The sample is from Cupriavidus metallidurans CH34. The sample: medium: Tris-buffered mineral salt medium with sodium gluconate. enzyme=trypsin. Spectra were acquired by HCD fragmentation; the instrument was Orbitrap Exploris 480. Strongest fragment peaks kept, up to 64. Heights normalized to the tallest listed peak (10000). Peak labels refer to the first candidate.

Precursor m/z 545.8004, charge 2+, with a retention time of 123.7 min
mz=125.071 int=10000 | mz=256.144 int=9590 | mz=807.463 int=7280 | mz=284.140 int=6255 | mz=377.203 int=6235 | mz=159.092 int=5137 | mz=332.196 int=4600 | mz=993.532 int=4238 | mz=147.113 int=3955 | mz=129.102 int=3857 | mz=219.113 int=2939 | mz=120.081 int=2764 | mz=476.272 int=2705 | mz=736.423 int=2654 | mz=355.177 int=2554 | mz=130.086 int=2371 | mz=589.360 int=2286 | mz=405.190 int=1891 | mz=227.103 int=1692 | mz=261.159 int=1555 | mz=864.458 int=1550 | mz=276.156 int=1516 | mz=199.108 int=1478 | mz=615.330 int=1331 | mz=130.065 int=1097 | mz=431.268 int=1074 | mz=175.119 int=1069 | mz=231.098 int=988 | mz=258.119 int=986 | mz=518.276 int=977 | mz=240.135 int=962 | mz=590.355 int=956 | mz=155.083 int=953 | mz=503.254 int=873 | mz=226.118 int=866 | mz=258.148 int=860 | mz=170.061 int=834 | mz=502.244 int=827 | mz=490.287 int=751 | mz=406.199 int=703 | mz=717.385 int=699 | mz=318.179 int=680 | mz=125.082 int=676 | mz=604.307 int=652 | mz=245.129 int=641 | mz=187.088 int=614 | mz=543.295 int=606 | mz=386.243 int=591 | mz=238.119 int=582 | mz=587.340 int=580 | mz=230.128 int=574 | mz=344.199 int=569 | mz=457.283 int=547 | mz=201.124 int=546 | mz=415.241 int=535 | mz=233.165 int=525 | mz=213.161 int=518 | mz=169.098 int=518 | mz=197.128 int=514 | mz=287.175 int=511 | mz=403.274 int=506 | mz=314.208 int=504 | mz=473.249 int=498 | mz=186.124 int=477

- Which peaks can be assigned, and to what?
  120.081  immonium F
129.102  y1-18
130.086  y1-17
147.113  y1
159.092  immonium W
201.124  internal VT
213.161  internal LV
219.113  internal AF
230.128  y4-17^2+
231.098  internal TE
233.165  internal FL-28
256.144  a2
258.148  y2-18
261.159  internal FL
276.156  y2
284.140  b2
314.208  internal LVT
332.196  internal AFL
355.177  b3
377.203  y3
405.190  internal WAF
431.268  internal AFLV
476.272  y4
502.244  b4
518.276  internal WAFL
589.360  y5
615.330  b5
736.423  y6
807.463  y7
993.532  y8

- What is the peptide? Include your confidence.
  PWAFLVTEK [almost certain]

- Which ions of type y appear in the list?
  y1, y2, y3, y4, y5, y6, y7 and y8.